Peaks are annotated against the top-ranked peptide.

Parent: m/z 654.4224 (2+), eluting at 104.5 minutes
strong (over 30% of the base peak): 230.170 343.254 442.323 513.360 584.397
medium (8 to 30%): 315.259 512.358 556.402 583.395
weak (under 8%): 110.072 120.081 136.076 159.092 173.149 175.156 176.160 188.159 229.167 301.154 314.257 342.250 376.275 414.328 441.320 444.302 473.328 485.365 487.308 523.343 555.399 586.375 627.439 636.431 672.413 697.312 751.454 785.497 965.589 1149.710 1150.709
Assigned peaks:
ion	m/z
y1	376.28
y2	523.34
y3	636.43
y4	751.45
y6	965.59
b1	343.25
b2	444.30
b4	672.41
b5	785.50
a1	315.26
Imm-F	120.08
whole tag	230.17
Matches:
1) [+229.1629]-ITIDLFK[+229.1629]: 99%
Mods: a TMT 6/10/11-plex tag on the N-terminus and a TMT 6/10/11-plex tag on K7 | Molecular formula: C57[13C]8H108N10[15N]2O15 | Intensity explained: 29% | Protein match: Serpin family D member 1 (SERPIND1, A0A8I3PPY1) | Organism: Canis lupus | Measured neutral mass: 1306.830 Da

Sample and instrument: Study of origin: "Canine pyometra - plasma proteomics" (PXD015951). Material from Canis lupus familiaris was analysed. The sample: material: blood plasma. The peptides result from digestion with trypsin. Data acquired on Q Exactive Plus.